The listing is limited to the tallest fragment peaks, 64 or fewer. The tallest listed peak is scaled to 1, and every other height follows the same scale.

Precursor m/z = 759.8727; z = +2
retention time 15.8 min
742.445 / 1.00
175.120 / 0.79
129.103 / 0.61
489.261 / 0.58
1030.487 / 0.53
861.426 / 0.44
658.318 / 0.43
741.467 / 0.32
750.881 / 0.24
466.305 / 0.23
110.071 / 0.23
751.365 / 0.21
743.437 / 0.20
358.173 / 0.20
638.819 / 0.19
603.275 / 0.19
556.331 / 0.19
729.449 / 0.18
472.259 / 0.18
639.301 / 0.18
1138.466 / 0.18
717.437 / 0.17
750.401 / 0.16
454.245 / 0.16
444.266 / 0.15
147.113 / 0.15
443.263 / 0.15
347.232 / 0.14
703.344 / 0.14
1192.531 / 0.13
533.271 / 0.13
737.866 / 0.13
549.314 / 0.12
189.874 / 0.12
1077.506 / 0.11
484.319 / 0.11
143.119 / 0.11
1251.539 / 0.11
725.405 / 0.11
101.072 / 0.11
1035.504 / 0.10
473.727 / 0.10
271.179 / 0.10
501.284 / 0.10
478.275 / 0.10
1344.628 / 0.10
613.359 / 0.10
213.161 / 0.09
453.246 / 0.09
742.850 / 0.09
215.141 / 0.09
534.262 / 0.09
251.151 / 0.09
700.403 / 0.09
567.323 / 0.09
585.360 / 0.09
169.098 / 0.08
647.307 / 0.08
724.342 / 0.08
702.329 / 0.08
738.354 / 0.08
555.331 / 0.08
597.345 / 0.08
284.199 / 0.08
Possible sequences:
1. AVRDTDGTVDWQR (confident)
Theoretical neutral mass: 1517.7223 Da
Mass error: +5.6 ppm
Bond coverage: 6 of 12
Protein: DUF748 domain-containing protein (DVU_0961, Q72DG8)
Protein positions: 343-355
Taxon: Nitratidesulfovibrio vulgaris
Neutral mass: 1517.731 Da
Fragment matches:
101.072 → imm Q
143.119 → a2
175.120 → y1
358.173 → b7^2
489.261 → y3
658.318 → b6
751.365 → prec-NH3^2
861.426 → y7
1030.487 → b10
1077.506 → y9
1192.531 → y10
1344.628 → b12

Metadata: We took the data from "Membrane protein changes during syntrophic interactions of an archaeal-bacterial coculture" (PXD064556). The study's record names Nitratidesulfovibrio vulgaris str. Hildenborough and Methanococcus maripaludis S2. Stationary-phase cells pelleted, washed, sonicated in Tris; 100 µg protein reduced, alkylated and trypsin-digested by protein aggregation capture; peptides analysed by EASY nanoLC1000 with Orbitrap Exploris 480 MS/MS, label-free. The digestion used trypsin. Recorded with HCD fragmentation (instrument: Orbitrap Exploris 480).